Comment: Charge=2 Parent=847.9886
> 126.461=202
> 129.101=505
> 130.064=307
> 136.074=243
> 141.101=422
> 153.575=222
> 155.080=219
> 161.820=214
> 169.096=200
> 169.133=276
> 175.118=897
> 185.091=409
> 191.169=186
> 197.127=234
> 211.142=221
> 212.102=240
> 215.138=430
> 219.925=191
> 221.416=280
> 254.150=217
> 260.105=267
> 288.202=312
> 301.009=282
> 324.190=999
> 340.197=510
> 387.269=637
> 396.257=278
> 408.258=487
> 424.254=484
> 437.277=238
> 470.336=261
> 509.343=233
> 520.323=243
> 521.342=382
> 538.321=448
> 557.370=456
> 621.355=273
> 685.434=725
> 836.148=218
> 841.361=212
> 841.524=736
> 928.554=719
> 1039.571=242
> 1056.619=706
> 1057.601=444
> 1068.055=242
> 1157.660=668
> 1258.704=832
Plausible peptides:
#1 [-17.0265]-QVLLTTQSGVQGIVLR 99%
Modifications: cyclisation to pyroglutamate on the N-terminus; Monoisotopic mass: 1693.9727 Da; Intensity explained: 50%; Protein match: Lipoprotein-releasing system, transmembrane protein LolC (lolC, A0A0K2GDK8); Location: 102-117; Protein's organism: Nitrospira moscoviensis
Assigned peaks: [(175.12, "y1"), (197.13, "internal LT-H2O"), (215.14, "internal LT"), (288.20, "y2"), (324.19, "b3"), (387.27, "y3"), (437.28, "b4"), (538.32, "b5"), (557.37, "y5"), (621.36, "b6-H2O"), (685.43, "y6"), (841.52, "y8"), (928.55, "y9"), (1056.62, "y10"), (1157.66, "y11"), (1258.70, "y12")]

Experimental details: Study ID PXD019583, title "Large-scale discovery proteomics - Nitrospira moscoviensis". Sample source (organism): Nitrospira moscoviensis. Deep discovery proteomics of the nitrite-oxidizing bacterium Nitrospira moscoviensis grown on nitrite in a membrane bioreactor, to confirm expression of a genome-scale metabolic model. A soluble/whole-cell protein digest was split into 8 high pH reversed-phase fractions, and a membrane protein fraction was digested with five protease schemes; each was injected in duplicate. The protein sample was treated with trypsin for digestion. MS/MS acquired on Q Exactive.